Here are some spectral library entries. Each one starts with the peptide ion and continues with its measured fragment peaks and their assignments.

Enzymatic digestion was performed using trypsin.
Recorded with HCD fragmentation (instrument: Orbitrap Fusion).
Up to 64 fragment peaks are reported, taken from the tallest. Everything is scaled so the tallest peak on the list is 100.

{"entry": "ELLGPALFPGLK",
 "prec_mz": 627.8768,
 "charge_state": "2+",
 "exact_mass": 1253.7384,
 "data": {"120.081": [10, "immonium F"], "127.087": [7, "internal GP-CO"], "129.102": [5, "y1-H2O"], "130.086": [3, "y1-NH3"], "132.831": 2, "136.076": 2, "141.102": [5, "internal PA-CO"], "143.118": 3, "143.609": 2, "147.113": [5, "y1"], "155.082": [10, "internal GP"], "169.097": [7, "internal PA"], "173.424": 5, "173.433": 10, "175.119": 2, "197.128": 19, "199.180": [3, "internal LL-CO"], "202.078": 2, "204.667": 2, "215.139": [82, "a2"], "225.124": [11, "b2-H2O"], "226.119": [7, "internal GPA"], "227.175": [3, "internal LL"], "243.134": [44, "b2"], "260.197": [3, "y2"], "268.166": [9, "internal LGP"], "282.181": [9, "internal PAL"], "302.149": [3, "internal FPG"], "307.378": 2, "310.214": 3, "311.208": 6, "317.217": [4, "y3"], "338.207": [9, "b3-H2O"], "339.202": [5, "internal LGPA"], "353.001": 2, "356.218": [3, "b3"], "361.473": 2, "395.229": [7, "b4-H2O"], "396.259": [4, "y4-H2O"], "401.257": 3, "414.239": 4, "414.271": [100, "y4"], "421.761": [27, "y8^2"], "424.294": 3, "429.250": [4, "internal PALF"], "434.104": 3, "448.392": 2, "458.276": 6, "486.270": 4, "528.316": 4, "543.330": 4, "561.339": [35, "y5"], "583.324": [2, "internal PALFPG"], "612.897": 2, "674.423": [19, "y6"], "725.432": 3, "745.460": [20, "y7"], "753.429": 3, "842.511": [34, "y8"], "899.533": [48, "y9"], "1012.616": [13, "y10"]}}
Confidence: 99%